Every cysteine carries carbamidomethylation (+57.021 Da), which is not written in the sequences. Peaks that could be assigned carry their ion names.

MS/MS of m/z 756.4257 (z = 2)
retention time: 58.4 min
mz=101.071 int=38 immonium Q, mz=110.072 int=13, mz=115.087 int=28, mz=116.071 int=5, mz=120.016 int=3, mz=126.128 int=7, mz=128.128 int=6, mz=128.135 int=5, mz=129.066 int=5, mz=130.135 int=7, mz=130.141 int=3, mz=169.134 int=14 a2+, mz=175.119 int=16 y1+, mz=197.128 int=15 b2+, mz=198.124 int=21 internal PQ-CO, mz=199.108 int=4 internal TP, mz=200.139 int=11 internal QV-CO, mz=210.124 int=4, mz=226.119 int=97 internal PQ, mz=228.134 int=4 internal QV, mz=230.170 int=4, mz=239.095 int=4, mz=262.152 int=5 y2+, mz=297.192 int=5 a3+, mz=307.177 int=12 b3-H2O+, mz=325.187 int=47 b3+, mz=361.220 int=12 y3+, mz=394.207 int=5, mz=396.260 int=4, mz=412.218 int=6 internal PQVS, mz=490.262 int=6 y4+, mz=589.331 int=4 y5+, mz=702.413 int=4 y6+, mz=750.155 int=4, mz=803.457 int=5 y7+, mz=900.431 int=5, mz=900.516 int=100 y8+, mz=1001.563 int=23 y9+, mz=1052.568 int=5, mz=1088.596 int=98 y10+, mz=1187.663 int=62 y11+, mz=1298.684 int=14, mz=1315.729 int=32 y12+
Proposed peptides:
#1 VPQVSTPTLVEVSR (almost certain)
Chemical formula: C66H114N18O22
Calculated monoisotopic mass: 1510.8355 Da
Mass error: +0.9 ppm
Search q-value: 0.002
Precursor neutral mass: 1510.837 Da

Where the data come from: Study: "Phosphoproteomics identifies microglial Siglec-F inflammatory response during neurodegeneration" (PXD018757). The sample material stems from Mus musculus. Proteolysis: trypsin. MS2 fragmentation method: HCD.